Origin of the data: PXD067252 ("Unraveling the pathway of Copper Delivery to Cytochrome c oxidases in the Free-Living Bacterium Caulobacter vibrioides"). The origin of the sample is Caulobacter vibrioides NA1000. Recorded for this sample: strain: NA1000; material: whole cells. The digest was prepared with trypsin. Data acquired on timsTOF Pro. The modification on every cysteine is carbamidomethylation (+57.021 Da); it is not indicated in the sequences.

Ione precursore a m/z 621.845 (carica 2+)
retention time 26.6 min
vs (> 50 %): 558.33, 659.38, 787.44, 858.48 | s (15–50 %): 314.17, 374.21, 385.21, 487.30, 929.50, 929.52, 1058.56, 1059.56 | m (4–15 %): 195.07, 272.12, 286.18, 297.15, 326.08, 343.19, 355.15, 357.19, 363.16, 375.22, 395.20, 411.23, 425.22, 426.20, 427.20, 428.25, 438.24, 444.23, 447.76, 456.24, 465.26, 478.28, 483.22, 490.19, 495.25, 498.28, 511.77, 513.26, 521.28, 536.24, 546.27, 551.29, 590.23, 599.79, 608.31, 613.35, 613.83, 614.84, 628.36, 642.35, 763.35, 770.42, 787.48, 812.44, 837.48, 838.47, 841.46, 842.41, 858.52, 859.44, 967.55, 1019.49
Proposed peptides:
1. ALEAAQTALAQR (99%)
Chemical formula: C52H91N17O18
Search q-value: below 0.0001
Observed mass: 1241.675 Da
What each peak is:
858.48: y8
787.44: y7
659.38: y6
558.33: y5
929.52: y9
385.21: b4
1058.56: y10
374.21: y3
487.30: y4
314.17: b3
428.25: a5
465.26: y9^2+
456.24: b5
642.35: y6-17
770.42: y7-17
272.12: internal EAA
286.18: a3
841.46: y8-17
357.19: y3-17
438.24: b5-18
521.28: y10-17^2+